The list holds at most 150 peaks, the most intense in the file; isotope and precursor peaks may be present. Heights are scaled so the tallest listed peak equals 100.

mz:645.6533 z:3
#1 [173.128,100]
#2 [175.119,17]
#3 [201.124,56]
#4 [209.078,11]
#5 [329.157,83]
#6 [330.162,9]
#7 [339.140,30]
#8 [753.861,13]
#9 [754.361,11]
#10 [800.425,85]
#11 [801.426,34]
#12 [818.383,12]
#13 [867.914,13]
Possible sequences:
1. SLVEFSDDNKPITQADR (confidence 90%)
Mods: none; Chemical formula: C82H131N23O31; Calculated mass: 1933.9381 Da; Intensity explained: 72%; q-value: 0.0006; Protein's organism: Chlamydomonas reinhardtii; Precursor neutral mass: 1933.938 Da
Explained peaks: 173.128 a2 | 175.119 y1 | 201.124 b2 | 753.861 y13^2+ | 754.361 y13^2+ M+1 | 800.425 y7 | 801.426 y7 M+1 | 818.383 y14^2+ | 867.914 y15^2+

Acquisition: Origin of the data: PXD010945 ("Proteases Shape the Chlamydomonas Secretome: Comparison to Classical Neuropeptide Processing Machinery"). Origin (species): Chlamydomonas reinhardtii. Recorded for this sample: material: soluble secretome of mating gametes; extract: SDS-PAGE gel slice, tryptic digest. Digested with trypsin. Measurements were performed with Orbitrap Fusion as the instrument.